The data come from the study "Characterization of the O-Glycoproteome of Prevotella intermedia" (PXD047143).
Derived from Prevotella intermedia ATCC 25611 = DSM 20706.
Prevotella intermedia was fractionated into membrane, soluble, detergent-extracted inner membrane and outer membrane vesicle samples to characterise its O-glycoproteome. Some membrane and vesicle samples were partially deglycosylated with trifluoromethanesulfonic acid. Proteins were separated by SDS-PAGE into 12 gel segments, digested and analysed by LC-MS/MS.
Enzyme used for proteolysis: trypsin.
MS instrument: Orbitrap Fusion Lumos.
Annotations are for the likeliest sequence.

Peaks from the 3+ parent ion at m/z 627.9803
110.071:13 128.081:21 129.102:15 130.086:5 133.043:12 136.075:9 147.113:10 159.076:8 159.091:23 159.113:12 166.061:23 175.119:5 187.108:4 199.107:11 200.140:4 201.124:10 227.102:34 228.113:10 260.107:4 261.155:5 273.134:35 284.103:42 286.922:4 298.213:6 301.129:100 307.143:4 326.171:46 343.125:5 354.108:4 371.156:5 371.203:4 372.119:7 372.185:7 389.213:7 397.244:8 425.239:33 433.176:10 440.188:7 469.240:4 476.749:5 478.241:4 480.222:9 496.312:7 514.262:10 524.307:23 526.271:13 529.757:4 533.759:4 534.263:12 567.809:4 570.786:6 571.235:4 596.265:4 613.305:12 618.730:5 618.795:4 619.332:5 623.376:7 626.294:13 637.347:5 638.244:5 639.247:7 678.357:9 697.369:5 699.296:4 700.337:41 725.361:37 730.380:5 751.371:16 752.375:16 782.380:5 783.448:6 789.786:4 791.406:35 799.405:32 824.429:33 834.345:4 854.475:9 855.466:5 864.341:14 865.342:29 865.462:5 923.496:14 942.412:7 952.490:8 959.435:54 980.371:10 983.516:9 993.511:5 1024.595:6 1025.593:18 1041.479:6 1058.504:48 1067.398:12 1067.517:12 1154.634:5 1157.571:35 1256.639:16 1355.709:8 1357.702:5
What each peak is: y1+ at 147.113; y2+ at 261.155; y3+ at 389.213; y4+ at 526.271; y5+ at 613.305; y6+ at 700.337; y7+ at 799.405; y8+ at 959.435; y8++ at 480.222; y9+ at 1058.504; y9++ at 529.757; y10+ at 1157.571; y11+ at 1256.639; y12+ at 1355.709; y12++ at 678.357; y14++ at 791.406; b2+ at 301.129; b5+ at 626.294; b6+ at 725.361; b7+ at 824.429; b8+ at 923.496; y1-H2O+ at 129.102; y1-NH3+ at 130.086; y3-H2O+ at 371.203; y3-NH3+ at 372.185; y7-NH3+ at 782.380; y8-NH3+ at 942.412; y9-NH3+ at 1041.479; a2+ at 273.134; a6+ at 697.369; int VS-CO at 159.113; int VS at 187.108; int PE-CO at 199.107; int PE at 227.102; int VC(+57.02) at 260.107; int VVV at 298.213; int PEV at 326.171; int PEVV at 425.239; int SSHQ at 440.188; int PEVVV at 524.307; int PEVVVV at 623.376; imm. H at 110.071; imm. C(cam) at 133.043; imm. Y at 136.075
Proposed sequence: YHPEVVVVC(+57.02)VSSHQNK (0.99)
Modified residues: carbamidomethylation on C9; Elemental formula: C82H128N24O25S; Mass error: -0.7 ppm; Share of listed intensity explained: 63%; Backbone bonds with an ion: 13 of 15; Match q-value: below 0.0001; From protein: 4-hydroxy-3-methylbut-2-en-1-yl diphosphate synthase (flavodoxin) (ispG, A0A2M8TVM8); Position in protein: 428-443; Precursor neutral mass: 1880.919 Da; Order not fixed by the main ion series: Y1-H2, P3-E4